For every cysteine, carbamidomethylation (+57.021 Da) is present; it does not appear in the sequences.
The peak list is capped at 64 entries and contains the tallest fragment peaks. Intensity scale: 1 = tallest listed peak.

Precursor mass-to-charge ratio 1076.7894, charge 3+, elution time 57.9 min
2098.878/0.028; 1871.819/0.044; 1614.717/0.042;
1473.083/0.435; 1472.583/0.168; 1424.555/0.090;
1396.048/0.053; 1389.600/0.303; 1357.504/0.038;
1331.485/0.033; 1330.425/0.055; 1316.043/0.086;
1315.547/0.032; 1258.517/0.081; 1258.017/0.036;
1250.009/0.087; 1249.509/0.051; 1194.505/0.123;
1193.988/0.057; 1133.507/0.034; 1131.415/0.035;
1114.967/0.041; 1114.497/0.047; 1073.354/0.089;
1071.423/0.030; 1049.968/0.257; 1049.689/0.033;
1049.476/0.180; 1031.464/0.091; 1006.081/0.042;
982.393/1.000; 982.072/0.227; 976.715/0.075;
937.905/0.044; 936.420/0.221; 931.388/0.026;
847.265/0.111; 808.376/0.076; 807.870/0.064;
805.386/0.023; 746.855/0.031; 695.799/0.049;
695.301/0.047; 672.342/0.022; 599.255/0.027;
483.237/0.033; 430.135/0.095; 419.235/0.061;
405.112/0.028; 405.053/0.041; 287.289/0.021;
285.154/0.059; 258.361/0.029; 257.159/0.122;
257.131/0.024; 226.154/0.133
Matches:
  VGGAPGCDQCEPEPCPKPCTPEEQEPFR 90%
Modifications: only the fixed ones
Elemental formula: C133H202N38O48S4
Precursor error: +1.5 ppm
Share of listed intensity explained: 54%
Bond coverage: 11 of 27
Stretches of unproven order: V1-A4, P5-C7, C10-E11, P12-E13, P14-C15, P16-K17, P18-T20, P21-E22, E23-E25, P26-R28
Assigned peaks: 257.16 [a4], 285.15 [b4], 419.24 [y3], 430.14 [int. PGCD], 483.24 [int. PCPK], 599.26 [b7], 695.30 [y11^2+], 695.80 [y11^2+ isotope], 805.39 [y6], 807.87 [y13^2+], 808.38 [y13^2+ isotope], 936.42 [y15^2+], 1031.46 [y8], 1049.48 [y17^2+], 1049.97 [y17^2+ isotope], 1114.50 [y9-H2O], 1131.42 [b11], 1193.99 [y19^2+], 1249.51 [y20-NH3^2+], 1250.01 [y20-NH3^2+ isotope], 1258.02 [y20^2+], 1258.52 [y20^2+ isotope], 1315.55 [y21^2+], 1316.04 [y21^2+ isotope], 1357.50 [b13], 1389.60 [y11], 1472.58 [y24^2+], 1473.08 [y24^2+ isotope], 1614.72 [y13], 1871.82 [y15]

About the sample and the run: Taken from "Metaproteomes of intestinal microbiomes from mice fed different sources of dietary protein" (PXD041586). Conditions of this sample: strain: C57BL/6J; material: feces; treatment: 20% casein protein diet. Proteolytic enzyme: trypsin. The spectra come from Q Exactive HF, and fragmentation was by HCD.